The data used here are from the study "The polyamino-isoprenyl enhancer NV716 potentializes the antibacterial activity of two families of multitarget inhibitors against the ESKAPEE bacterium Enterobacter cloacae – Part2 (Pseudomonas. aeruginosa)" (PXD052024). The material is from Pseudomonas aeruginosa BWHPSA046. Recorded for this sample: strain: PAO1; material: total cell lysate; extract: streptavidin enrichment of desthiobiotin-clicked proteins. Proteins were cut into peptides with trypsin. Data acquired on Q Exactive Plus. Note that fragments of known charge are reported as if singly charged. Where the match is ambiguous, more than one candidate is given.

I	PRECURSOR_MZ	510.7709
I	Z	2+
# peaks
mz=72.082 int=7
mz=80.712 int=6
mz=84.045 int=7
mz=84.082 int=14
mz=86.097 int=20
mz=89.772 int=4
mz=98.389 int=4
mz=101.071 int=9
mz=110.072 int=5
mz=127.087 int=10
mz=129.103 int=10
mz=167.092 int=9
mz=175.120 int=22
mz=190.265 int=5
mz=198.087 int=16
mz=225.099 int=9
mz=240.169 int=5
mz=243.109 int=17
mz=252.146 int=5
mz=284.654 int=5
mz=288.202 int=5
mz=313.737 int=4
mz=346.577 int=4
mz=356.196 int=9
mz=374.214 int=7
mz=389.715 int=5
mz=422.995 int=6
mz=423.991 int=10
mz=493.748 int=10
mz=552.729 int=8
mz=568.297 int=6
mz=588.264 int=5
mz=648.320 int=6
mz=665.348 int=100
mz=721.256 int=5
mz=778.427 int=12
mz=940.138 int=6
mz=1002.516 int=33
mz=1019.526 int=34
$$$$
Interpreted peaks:
175.12: y1 +R
374.21: y3 +QA
568.30: y4 +H[Carbamidomethyl]
284.65: y4^2
665.35: y5 +P
778.43: y6 +L
389.72: y6^2
243.11: b2 +QN
356.20: b3 +L
648.32: y5-17
225.10: b2-18
101.07: a1
84.05: immonium Q-17
86.10: immonium L/I
110.07: immonium H
Top hit: QNLPH[Carbamidomethyl]QAR
Assignment confidence: 90%
Modified residues: carbamidomethylation on H5 | Molecular formula: C42H69N17O13 | Mass error: +1.1 ppm | Intensity explained: 51% | Cleavages seen: 5 of 7 | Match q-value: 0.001 | Order taken from the database: Q1-N2, Q6-A7